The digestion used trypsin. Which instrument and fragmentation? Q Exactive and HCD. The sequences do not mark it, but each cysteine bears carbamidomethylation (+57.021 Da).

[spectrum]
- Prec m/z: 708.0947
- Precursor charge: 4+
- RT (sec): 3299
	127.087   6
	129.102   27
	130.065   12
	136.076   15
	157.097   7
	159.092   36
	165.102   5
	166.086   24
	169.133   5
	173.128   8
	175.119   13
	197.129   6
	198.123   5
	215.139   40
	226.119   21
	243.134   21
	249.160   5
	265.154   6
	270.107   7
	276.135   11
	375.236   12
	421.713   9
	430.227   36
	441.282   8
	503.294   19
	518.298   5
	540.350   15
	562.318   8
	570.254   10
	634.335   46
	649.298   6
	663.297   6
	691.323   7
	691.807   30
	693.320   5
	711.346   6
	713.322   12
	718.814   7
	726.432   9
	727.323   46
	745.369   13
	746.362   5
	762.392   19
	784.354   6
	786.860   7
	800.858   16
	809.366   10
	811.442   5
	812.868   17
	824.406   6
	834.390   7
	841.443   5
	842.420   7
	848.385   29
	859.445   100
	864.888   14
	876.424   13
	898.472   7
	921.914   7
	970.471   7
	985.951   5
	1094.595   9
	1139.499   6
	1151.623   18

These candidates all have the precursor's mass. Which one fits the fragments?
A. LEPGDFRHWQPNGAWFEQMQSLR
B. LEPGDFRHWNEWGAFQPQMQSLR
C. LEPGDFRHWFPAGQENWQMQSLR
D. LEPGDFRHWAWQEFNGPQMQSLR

The answer is LEPGDFRHWNEWGAFQPQMQSLR, option B. The b and y ion matches total 6 for A, 14 for B, 6 for C and 9 for D.

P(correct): 0.99
Assigned peaks: y1 +R = 175.119; y3 +SL = 375.236; y4 +Q = 503.294; y5 +M = 634.335; y6 +Q = 762.392; y7 +P = 859.445; y7^2+ = 430.227; b2 +LE = 243.134; b11^2+ = 691.323; b12^2+ +W = 784.354; b13^2+ +G = 812.868; b14^2+ +A = 848.385; b15^2+ +F = 921.914; b16^2+ +Q = 985.951; y6-17 = 745.369; y7-18 = 841.443; y7-17 = 842.420; y7-17^2+ = 421.713; y8-17 = 970.471; a2 = 215.139; internal QP-28 = 198.123; internal QP = 226.119; internal PGD = 270.107; internal FQ = 276.135; imm W = 159.092